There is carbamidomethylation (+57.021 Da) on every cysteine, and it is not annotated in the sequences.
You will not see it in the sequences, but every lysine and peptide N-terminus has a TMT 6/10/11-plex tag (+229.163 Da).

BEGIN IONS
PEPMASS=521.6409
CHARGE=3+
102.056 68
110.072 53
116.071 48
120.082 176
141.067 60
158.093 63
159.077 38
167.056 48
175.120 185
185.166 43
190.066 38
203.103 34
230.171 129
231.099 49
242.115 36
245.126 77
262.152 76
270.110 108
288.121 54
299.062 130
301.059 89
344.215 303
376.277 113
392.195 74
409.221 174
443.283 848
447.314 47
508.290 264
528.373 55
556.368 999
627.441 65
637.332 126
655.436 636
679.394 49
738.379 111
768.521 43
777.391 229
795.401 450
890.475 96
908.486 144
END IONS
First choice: NVLVIGTEVFSR
Est. probability: 99%
Chemical formula: C68[13C]4H120N17[15N]O20
Intensity explained: 89%
Species: Cupriavidus necator
Neutral mass: 1561.901 Da
Order not fixed by the main ion series: none
Interpreted peaks:
175.120 → y(1)+
262.152 → y(2)+
409.221 → y(3)+
508.290 → y(4)+
637.332 → y(5)+
738.379 → y(6)+
795.401 → y(7)+
908.486 → y(8)+
344.215 → b(1)+
443.283 → b(2)+
556.368 → b(3)+
655.436 → b(4)+
768.521 → b(5)+
158.093 → y(1)-NH3+
245.126 → y(2)-NH3+
392.195 → y(3)-NH3+
777.391 → y(7)-H2O+
890.475 → y(8)-H2O+
528.373 → a(3)+
627.441 → a(4)+
141.067 → internal GT-H2O
159.077 → internal GT
203.103 → internal TE-CO
231.099 → internal TE
270.110 → internal GTE-H2O
288.121 → internal GTE
102.056 → imm. E
120.082 → imm. F
230.171 → cleaved tag

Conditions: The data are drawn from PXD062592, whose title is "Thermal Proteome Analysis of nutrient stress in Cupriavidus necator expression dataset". Sample: Cupriavidus necator H16. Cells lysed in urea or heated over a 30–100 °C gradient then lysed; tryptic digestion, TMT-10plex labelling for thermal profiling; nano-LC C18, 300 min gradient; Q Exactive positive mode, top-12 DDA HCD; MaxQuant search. Experimental condition: strain: H16; material: cells. Digestion enzyme: trypsin. Instrument = Q Exactive. Multiply charged fragments may be listed at their singly charged m/z, since the data were charge-deconvoluted.